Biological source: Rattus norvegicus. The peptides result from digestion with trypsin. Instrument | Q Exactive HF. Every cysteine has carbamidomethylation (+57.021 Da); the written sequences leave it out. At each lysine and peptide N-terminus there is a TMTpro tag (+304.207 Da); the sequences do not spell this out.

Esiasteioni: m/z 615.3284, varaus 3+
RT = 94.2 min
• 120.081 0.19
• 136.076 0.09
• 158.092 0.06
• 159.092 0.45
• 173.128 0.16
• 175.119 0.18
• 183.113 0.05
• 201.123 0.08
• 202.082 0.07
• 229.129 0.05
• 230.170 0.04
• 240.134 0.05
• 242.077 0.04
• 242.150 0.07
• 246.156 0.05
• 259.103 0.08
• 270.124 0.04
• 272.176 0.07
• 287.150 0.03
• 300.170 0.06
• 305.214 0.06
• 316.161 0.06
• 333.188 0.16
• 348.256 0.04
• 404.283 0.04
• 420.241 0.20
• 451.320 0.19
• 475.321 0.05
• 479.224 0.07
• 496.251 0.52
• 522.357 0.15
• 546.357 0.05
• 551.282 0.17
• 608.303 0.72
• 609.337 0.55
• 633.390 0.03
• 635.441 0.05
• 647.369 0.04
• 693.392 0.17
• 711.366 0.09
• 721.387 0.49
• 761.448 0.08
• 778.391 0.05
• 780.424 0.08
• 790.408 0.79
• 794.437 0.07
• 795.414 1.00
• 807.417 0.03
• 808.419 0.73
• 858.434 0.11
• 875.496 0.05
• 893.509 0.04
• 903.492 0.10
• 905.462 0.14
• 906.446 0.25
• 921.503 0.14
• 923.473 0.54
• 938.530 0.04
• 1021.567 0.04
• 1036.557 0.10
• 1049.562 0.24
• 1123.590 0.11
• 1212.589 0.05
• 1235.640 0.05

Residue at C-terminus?
Arginine, i.e. R.

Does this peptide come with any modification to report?
None.

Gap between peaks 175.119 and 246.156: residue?
The gap amounts to 71.037; the matching residue is alanine (A) at residue mass 71.037.

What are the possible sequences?
DMGLSLQWLYSAR, 0.99

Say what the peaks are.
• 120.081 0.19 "?"
• 136.076 0.09 "imm Y"
• 158.092 0.06 "y1-NH3"
• 159.092 0.45 "imm W"
• 173.128 0.16 "int(LS-CO)"
• 175.119 0.18 "y1"
• 183.113 0.05 "int(LS-H2O)"
• 201.123 0.08 "int(LS)"
• 202.082 0.07 "?"
• 229.129 0.05 "y2-NH3"
• 230.170 0.04 "?"
• 240.134 0.05 "?"
• 242.077 0.04 "?"
• 242.150 0.07 "int(LQ)"
• 246.156 0.05 "y2"
• 259.103 0.08 "?"
• 270.124 0.04 "?"
• 272.176 0.07 "int(WL-CO)"
• 287.150 0.03 "?"
• 300.170 0.06 "int(WL)"
• 305.214 0.06 "whole tag"
• 316.161 0.06 "y3-NH3"
• 333.188 0.16 "y3"
• 348.256 0.04 "?"
• 404.283 0.04 "?"
• 420.241 0.20 "b1"
• 451.320 0.19 "?"
• 475.321 0.05 "?"
• 479.224 0.07 "y4-NH3"
• 496.251 0.52 "y4"
• 522.357 0.15 "?"
• 546.357 0.05 "?"
• 551.282 0.17 "b2"
• 608.303 0.72 "b3"
• 609.337 0.55 "y5"
• 633.390 0.03 "?"
• 635.441 0.05 "?"
• 647.369 0.04 "?"
• 693.392 0.17 "a4"
• 711.366 0.09 "?"
• 721.387 0.49 "b4"
• 761.448 0.08 "?"
• 778.391 0.05 "y6-NH3"
• 780.424 0.08 "a5"
• 790.408 0.79 "b5-H2O"
• 794.437 0.07 "?"
• 795.414 1.00 "y6"
• 807.417 0.03 "?"
• 808.419 0.73 "b5"
• 858.434 0.11 "?"
• 875.496 0.05 "?"
• 893.509 0.04 "a6"
• 903.492 0.10 "b6-H2O"
• 905.462 0.14 "y7-H2O"
• 906.446 0.25 "y7-NH3"
• 921.503 0.14 "b6"
• 923.473 0.54 "y7"
• 938.530 0.04 "?"
• 1021.567 0.04 "a7"
• 1036.557 0.10 "y8"
• 1049.562 0.24 "b7"
• 1123.590 0.11 "y9"
• 1212.589 0.05 "?"
• 1235.640 0.05 "b8"

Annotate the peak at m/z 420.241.
The peak at m/z 420.241 comes from b1, that is, the first residue (D), charge 1+.